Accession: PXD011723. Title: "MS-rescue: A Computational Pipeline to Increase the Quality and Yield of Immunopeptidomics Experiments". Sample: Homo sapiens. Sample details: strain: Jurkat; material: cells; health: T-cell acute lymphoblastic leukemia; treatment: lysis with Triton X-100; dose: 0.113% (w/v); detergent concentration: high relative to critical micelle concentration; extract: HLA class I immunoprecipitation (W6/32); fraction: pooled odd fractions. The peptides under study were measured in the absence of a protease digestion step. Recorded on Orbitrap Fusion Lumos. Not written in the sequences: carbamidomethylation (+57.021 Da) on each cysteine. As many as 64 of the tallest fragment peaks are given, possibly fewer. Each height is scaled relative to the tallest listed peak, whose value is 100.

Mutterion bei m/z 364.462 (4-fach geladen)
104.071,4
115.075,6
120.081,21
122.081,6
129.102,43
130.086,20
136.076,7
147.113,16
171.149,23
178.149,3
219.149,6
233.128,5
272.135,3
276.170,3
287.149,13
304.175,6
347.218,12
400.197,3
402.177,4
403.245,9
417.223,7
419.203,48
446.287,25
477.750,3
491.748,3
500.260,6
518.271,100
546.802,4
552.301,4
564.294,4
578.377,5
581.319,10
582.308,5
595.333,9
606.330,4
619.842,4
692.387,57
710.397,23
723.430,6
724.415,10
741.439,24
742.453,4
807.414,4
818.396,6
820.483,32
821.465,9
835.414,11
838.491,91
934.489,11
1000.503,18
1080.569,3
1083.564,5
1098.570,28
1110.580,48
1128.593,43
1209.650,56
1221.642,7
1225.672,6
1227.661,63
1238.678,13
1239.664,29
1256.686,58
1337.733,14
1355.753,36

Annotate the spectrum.
147.113 → y1
578.377 → y4
741.439 → y5
838.491 → y6
1256.686 → y9
1355.753 → y10
129.102 → y1-H2O
130.086 → y1-NH3
724.415 → y5-NH3
821.465 → y6-NH3
546.802 → y8-NH3++
1238.678 → y9-H2O
1239.664 → y9-NH3
619.842 → y9-H2O++
1337.733 → y10-H2O
582.308 → b9-NH3++
171.149 → a2
403.245 → int VFR
417.223 → int PYR
419.203 → int FRD
518.271 → int VFRD
564.294 → int PYRF
595.333 → int YRFK
692.387 → int PYRFK
120.081 → imm(F)
136.076 → imm(Y)

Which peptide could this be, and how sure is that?
VVFRDPYRFKK
Probability: 99%
Also possible: n/a

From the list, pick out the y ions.
y1, y4, y5, y6, y9 and y10.